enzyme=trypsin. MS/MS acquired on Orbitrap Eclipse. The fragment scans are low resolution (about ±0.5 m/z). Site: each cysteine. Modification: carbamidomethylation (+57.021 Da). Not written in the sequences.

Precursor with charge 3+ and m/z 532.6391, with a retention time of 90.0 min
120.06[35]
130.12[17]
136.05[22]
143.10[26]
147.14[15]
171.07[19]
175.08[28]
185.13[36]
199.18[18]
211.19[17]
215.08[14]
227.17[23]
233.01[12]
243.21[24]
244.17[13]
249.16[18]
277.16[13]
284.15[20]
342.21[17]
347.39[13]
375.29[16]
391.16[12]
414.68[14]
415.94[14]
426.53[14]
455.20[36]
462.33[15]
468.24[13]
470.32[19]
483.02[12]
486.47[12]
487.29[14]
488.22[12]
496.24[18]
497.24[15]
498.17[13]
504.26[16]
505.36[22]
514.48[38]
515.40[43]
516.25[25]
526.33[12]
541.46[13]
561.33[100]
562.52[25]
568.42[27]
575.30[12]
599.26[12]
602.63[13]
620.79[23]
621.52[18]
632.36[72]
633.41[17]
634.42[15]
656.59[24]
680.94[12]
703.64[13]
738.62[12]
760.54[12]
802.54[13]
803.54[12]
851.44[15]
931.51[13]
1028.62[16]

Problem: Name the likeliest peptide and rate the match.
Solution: LVELLPEGLAGELSR (prob. 99%)

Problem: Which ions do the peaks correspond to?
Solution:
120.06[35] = n/a
130.12[17] = n/a
136.05[22] = n/a
143.10[26] = n/a
147.14[15] = n/a
171.07[19] = n/a
175.08[28] = y1
185.13[36] = a2
199.18[18] = n/a
211.19[17] = n/a
215.08[14] = n/a
227.17[23] = n/a
233.01[12] = n/a
243.21[24] = n/a
244.17[13] = n/a
249.16[18] = n/a
277.16[13] = n/a
284.15[20] = n/a
342.21[17] = b3
347.39[13] = n/a
375.29[16] = y3
391.16[12] = n/a
414.68[14] = n/a
415.94[14] = n/a
426.53[14] = b8++
455.20[36] = b4
462.33[15] = n/a
468.24[13] = n/a
470.32[19] = n/a
483.02[12] = b9++
486.47[12] = n/a
487.29[14] = y4-NH3
488.22[12] = n/a
496.24[18] = n/a
497.24[15] = n/a
498.17[13] = n/a
504.26[16] = y4
505.36[22] = n/a
514.48[38] = y10++
515.40[43] = n/a
516.25[25] = n/a
526.33[12] = n/a
541.46[13] = n/a
561.33[100] = y5
562.52[25] = y5 isotope
568.42[27] = b5
575.30[12] = n/a
599.26[12] = n/a
602.63[13] = n/a
620.79[23] = n/a
621.52[18] = n/a
632.36[72] = y6
633.41[17] = y6 isotope
634.42[15] = n/a
656.59[24] = n/a
680.94[12] = n/a
703.64[13] = n/a
738.62[12] = n/a
760.54[12] = n/a
802.54[13] = y8
803.54[12] = n/a
851.44[15] = b8
931.51[13] = y9
1028.62[16] = y10

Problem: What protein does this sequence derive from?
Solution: Small ribosomal subunit protein mS29 (TGME49_310118, S8GCU6), residues 71 to 85.

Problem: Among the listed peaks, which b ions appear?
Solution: b3, b4, b5, b8 and b9.

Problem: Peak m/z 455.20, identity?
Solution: The peak at m/z 455.20 is assigned to b4, which represents the first 4 residues (LVEL), charge 1+.

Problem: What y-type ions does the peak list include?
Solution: y1, y3, y4, y5, y6, y8, y9 and y10.